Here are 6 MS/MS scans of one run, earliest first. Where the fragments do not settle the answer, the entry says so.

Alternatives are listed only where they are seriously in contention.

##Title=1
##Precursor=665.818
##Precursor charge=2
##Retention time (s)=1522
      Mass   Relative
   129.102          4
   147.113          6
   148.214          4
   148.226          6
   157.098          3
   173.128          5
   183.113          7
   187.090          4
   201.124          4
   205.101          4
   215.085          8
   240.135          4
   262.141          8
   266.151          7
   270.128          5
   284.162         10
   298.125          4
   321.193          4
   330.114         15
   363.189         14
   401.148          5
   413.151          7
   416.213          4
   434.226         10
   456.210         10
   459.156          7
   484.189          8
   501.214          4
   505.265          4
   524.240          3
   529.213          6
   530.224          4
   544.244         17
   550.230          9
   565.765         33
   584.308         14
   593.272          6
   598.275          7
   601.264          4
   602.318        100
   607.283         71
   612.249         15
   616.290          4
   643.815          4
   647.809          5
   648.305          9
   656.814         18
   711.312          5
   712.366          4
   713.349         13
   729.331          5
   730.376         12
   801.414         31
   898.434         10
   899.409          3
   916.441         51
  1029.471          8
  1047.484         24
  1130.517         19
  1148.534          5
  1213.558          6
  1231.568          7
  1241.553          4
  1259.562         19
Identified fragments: [(147.11, "y1 +K"), (262.14, "y2 +D"), (363.19, "y3 +T"), (434.23, "y4 +A"), (505.27, "y5 +A"), (602.32, "y6 +P"), (730.38, "y7 +Q"), (801.41, "y8 +A"), (916.44, "y9 +D"), (1047.48, "y10 +M"), (524.24, "y10^2"), (1130.52, "y11 +T(-h2o)"), (565.77, "y11^2"), (1231.57, "y12 +T"), (616.29, "y12^2"), (201.12, "b2 +VT"), (284.16, "b3 +T(-h2o)"), (530.22, "b5 +MD"), (601.26, "b6 +A"), (729.33, "b7 +Q"), (129.10, "y1-H2O"), (416.21, "y4-H2O"), (584.31, "y6-H2O"), (712.37, "y7-H2O"), (713.35, "y7-NH3"), (898.43, "y9-H2O"), (899.41, "y9-NH3"), (1029.47, "y10-H2O"), (1213.56, "y12-H2O"), (607.28, "y12-H2O^2"), (183.11, "b2-H2O"), (266.15, "b3-H2O"), (711.31, "b7-H2O"), (173.13, "a2"), (656.81, "parent-H2O^2"), (187.09, "internal T(-h2o)M-CO"), (215.09, "internal T(-h2o)M"), (240.14, "internal PAA"), (330.11, "internal T(-h2o)MD"), (401.15, "internal T(-h2o)MDA"), (456.21, "internal PAATD")]
Match: VTT(-h2o)MDAQPAATDK 0.85
PTMs: dehydration on T3; Precursor neutral mass: 1329.621 Da; Order not fixed by the main ion series: none

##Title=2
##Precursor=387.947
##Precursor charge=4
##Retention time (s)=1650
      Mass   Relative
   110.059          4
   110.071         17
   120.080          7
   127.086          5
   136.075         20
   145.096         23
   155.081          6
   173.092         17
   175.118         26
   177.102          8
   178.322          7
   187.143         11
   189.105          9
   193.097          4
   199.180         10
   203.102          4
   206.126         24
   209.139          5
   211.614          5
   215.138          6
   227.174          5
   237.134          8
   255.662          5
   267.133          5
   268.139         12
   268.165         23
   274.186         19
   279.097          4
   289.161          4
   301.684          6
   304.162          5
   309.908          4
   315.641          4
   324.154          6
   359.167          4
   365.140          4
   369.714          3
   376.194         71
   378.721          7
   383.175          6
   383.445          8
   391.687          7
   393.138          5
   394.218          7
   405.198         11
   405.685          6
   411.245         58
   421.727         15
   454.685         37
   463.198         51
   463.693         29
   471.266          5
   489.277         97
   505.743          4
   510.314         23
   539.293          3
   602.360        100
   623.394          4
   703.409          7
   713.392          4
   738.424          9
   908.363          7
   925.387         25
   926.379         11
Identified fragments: [(175.12, "y1 +R"), (274.19, "y2 +V"), (411.25, "y3 +H"), (206.13, "y3^2"), (510.31, "y4 +V"), (255.66, "y4^2"), (623.39, "y5 +I"), (738.42, "y6 +D"), (369.71, "y6^2"), (376.19, "y10^3"), (926.38, "b8"), (463.69, "b8^2"), (394.22, "y3-NH3"), (268.14, "b2-H2O"), (405.20, "b3-H2O"), (203.10, "b3-H2O^2"), (315.64, "b6-H2O^2"), (908.36, "b8-H2O"), (454.69, "b8-H2O^2"), (383.45, "parent-H2O^4"), (209.14, "internal VH-CO"), (237.13, "internal VH"), (279.10, "internal YD"), (393.14, "internal GGYD"), (110.07, "imm(H)"), (136.08, "imm(Y)")]
Match: ERHQ(-nh3)GGYDIVHVR 0.70
Precursor neutral mass: 1547.759 Da

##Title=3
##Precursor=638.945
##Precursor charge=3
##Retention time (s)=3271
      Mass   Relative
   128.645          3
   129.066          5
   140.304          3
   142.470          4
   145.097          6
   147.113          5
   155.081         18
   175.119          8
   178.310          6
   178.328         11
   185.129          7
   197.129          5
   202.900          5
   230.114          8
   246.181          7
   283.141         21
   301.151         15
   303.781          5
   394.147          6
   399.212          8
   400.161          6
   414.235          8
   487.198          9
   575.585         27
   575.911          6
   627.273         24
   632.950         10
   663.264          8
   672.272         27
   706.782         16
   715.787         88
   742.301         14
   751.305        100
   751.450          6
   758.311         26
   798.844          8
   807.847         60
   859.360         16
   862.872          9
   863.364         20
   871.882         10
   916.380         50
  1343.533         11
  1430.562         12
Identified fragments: [(175.12, "y1 +R"), (399.21, "y3 +SH"), (627.27, "y4 +C(nem)"), (758.31, "y5 +M"), (859.36, "y6 +T"), (916.38, "y7 +G"), (1343.53, "y11"), (672.27, "y11^2"), (1430.56, "y12 +S"), (715.79, "y12^2"), (751.31, "y13^2 +A"), (807.85, "y14^2 +L"), (871.88, "y15^2 +Q"), (301.15, "b3 +ATQ"), (414.24, "b4 +L"), (663.26, "y11-H2O^2"), (706.78, "y12-H2O^2"), (742.30, "y13-H2O^2"), (798.84, "y14-H2O^2"), (862.87, "y15-H2O^2"), (863.36, "y15-NH3^2"), (155.08, "b2-H2O"), (283.14, "b3-H2O"), (145.10, "a2"), (632.95, "parent-H2O^3"), (185.13, "internal LA"), (230.11, "internal TQ")]
Match: ATQLASSD(-h2o)GWGTMC(nem)SHR 0.50 or ATQLASS(-h2o)DGWGTMC(nem)SHR 0.40
The doubt is over which residue is modified.
Precursor neutral mass: 1913.813 Da

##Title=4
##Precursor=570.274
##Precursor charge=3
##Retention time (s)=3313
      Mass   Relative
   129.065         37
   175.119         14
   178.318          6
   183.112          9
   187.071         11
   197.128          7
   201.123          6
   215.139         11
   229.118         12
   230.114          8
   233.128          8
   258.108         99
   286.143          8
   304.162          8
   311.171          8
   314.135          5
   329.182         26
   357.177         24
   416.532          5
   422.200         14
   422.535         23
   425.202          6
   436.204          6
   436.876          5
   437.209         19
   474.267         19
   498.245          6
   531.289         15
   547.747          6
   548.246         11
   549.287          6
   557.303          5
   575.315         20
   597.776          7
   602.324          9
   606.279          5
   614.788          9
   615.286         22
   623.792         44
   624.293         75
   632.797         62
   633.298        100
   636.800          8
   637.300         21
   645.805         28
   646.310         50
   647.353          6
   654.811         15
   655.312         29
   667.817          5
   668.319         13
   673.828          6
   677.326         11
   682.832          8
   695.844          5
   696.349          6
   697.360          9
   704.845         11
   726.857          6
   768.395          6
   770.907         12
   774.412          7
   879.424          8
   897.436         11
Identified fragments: [(175.12, "y1 +R"), (304.16, "y2 +E"), (474.27, "y4 +GL"), (575.32, "y5 +T"), (774.41, "y7 +QA"), (129.07, "b2 +AG"), (258.11, "b3 +E"), (357.18, "b4 +V"), (557.30, "y5-H2O"), (667.82, "y12-H2O^2"), (230.11, "a3"), (329.18, "a4")]
Match: AGEVPTDLQQATGLER, carrying an aluminium ion in place of three protons (+23.958 Da) at an undetermined site 0.90
Precursor neutral mass: 1707.800 Da

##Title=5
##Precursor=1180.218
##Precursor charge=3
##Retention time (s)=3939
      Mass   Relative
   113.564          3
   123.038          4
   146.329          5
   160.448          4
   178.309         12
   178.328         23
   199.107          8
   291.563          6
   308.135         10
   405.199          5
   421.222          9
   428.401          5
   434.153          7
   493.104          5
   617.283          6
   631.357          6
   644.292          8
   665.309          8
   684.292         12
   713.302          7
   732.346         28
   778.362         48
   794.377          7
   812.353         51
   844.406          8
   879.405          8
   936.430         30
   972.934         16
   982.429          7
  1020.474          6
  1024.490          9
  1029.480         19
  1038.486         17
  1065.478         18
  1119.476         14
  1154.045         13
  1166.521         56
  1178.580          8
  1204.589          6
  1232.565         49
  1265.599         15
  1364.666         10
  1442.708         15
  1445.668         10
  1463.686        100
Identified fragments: [(405.20, "y3 +EEK"), (778.36, "y6 +PEF"), (879.41, "y7 +T"), (936.43, "y8 +G"), (1065.48, "y9 +E"), (1166.52, "y10 +T"), (1265.60, "y11 +V"), (1463.69, "y13 +PT"), (732.35, "y13^2"), (1020.47, "y19^2"), (1154.05, "y22^2 +PLG"), (684.29, "b7"), (812.35, "b8 +Q"), (982.43, "b10 +P(ox)G"), (1119.48, "b11 +H"), (1232.57, "b12 +I"), (665.31, "b13^2 +P"), (1442.71, "b14 +L"), (1038.49, "b21^2"), (1445.67, "y13-H2O"), (308.14, "b3-H2O"), (972.93, "b20-H2O^2"), (1029.48, "b21-H2O^2"), (199.11, "internal PT"), (421.22, "internal P(ox)GHI"), (631.36, "internal P(ox)GHIPL")]
Match: TSHATGEQP(ox)GHIPLGSSSDSLPTVTEGTPEFEEK 0.30 or TSHATGEQPGH(ox)IPLGSSSDSLPTVTEGTPEFEEK 0.05
The doubt is over which residue is modified.
Precursor neutral mass: 3537.632 Da

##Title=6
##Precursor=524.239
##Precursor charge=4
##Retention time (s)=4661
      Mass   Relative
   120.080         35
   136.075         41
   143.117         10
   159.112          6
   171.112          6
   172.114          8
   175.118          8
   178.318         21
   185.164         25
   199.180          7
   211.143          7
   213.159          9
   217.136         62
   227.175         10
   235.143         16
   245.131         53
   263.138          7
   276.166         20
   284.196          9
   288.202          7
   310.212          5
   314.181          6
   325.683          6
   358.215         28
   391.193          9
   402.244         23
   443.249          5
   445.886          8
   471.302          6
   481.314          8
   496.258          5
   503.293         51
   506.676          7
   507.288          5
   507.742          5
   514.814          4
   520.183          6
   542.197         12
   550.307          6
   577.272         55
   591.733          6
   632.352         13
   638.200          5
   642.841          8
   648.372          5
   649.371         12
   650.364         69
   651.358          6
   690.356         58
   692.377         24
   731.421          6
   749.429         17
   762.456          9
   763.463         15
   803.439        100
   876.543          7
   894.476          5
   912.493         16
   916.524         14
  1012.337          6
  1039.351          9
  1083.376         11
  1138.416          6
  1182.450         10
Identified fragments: [(175.12, "y1 +R"), (288.20, "y2 +L"), (402.24, "y3 +N"), (503.29, "y4 +T"), (650.36, "y5 +F"), (325.68, "y5^2"), (749.43, "y6 +V"), (912.49, "y7 +Y"), (213.16, "b2 +VI"), (443.25, "b4 +ET"), (1012.34, "b9"), (1083.38, "b10 +A"), (1182.45, "b11 +V"), (632.35, "y5-H2O"), (731.42, "y6-H2O"), (894.48, "y7-H2O"), (185.16, "a2"), (120.08, "imm(F)"), (136.08, "imm(Y)")]
Match: VIETADESNAVYVFTNLR with an iron(III) ion in place of three protons (+52.911 Da) (unlocalised) 0.90
Precursor neutral mass: 2092.927 Da

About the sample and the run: The study covers Yarrowia lipolytica and Rhodotorula toruloides. Conditions of this sample: strain: IFO0880; material: cells; method: label-free data-dependent acquisition, Orbitrap Fusion Lumos. Proteolysis was carried out with trypsin. For these spectra the fragmentation method was HCD.